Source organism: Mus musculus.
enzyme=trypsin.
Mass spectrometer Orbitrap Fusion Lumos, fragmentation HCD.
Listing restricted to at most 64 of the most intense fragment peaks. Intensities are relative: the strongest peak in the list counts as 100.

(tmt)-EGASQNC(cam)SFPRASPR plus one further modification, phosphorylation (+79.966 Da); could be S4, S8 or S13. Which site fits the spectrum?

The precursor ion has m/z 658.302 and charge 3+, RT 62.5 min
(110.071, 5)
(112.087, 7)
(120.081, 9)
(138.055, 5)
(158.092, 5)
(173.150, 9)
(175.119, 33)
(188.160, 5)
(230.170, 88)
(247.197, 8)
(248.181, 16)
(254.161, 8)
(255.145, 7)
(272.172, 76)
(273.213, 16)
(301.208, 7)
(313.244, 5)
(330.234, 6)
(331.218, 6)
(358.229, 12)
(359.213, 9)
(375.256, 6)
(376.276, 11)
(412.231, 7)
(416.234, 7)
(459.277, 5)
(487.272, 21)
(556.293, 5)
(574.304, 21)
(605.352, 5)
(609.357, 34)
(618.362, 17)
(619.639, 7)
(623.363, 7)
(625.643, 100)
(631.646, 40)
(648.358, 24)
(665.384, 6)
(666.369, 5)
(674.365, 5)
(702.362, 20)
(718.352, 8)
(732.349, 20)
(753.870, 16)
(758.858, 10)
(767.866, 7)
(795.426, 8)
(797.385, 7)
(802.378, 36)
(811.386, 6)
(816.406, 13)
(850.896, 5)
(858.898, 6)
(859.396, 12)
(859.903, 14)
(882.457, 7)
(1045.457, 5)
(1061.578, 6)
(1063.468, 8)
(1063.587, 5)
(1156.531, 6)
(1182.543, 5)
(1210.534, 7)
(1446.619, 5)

The modification lies on S13, hence (tmt)-EGASQNC(cam)SFPRAS(ph)PR. The assignment to S13 agrees with b11++ at 732.349, b12++ at 767.866 and b8 at 1063.468, while the assignment to S8 does not. Ion(s) b4 at 574.304, b5 at 702.362 and b11++ at 732.349: match for S13, no match for S4.

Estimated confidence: 99%
Annotation: {"immonium R-NH3": 112.087, "immonium F": 120.081, "y1-NH3": 158.092, "y1": 175.119, "cleaved tag": 230.170, "y2-H2O": 254.161, "y2-NH3": 255.145, "y2": 272.172, "a1": 331.218, "b1": 359.213, "y4-H3PO4": 412.231, "b2": 416.234, "a3": 459.277, "b3": 487.272, "b4-H2O": 556.293, "b4": 574.304, "prec-H3PO4+++": 625.643, "y6-H3PO4": 665.384, "a5": 674.365, "b5": 702.362, "b11++": 732.349, "b12-H2O++": 758.858, "b12++": 767.866, "b13-H3PO4++": 802.378, "b6": 816.406, "b8-H2O": 1045.457, "b8": 1063.468, "a9": 1182.543, "b9": 1210.534}